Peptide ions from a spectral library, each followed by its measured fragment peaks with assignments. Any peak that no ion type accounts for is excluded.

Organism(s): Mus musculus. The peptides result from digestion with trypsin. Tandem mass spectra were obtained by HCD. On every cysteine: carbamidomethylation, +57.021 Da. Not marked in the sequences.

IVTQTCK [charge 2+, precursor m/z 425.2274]
101.071 [1.6] <immonium Q>
129.102 [5.2] <y1-H2O+>
130.086 [2.2] <y1-NH3+>
133.043 [1.9] <immonium C(cam)>
147.113 [6.4] <y1+>
173.129 [1.6] <VT-CO internal>
185.165 [95.2] <a2+>
201.123 [1.9] <VT internal>
212.103 [2.0] <TQ-H2O internal>
213.160 [21.4] <b2+>
230.114 [13.5] <TQ internal>
234.091 [1.6] <TC-CO internal>
262.086 [8.4] <TC internal>
289.133 [3.4] <y2-H2O+>
290.117 [1.8] <y2-NH3+>
307.144 [28.4] <y2+>
310.147 [1.7] <y5-H2O++>
313.151 [3.0] <TQT-H2O internal>
319.153 [1.8] <y5++>
331.161 [4.6] <TQT internal>
359.681 [5.3] <y6-H2O++>
390.181 [3.5] <y3-H2O+>
408.191 [41.1] <y3+>
416.224 [2.3] <parent-H2O++>
430.229 [1.3] <VTQT internal>
491.192 [2.2] <TQTC internal>
518.240 [5.3] <y4-H2O+>
519.222 [9.2] <y4-NH3+>
536.250 [8.7] <y4+>
619.287 [8.9] <y5-H2O+>
620.277 [1.6] <y5-NH3+>
637.297 [100.0] <y5+>
718.356 [9.9] <y6-H2O+>
736.366 [33.3] <y6+>
Match confidence: 0.99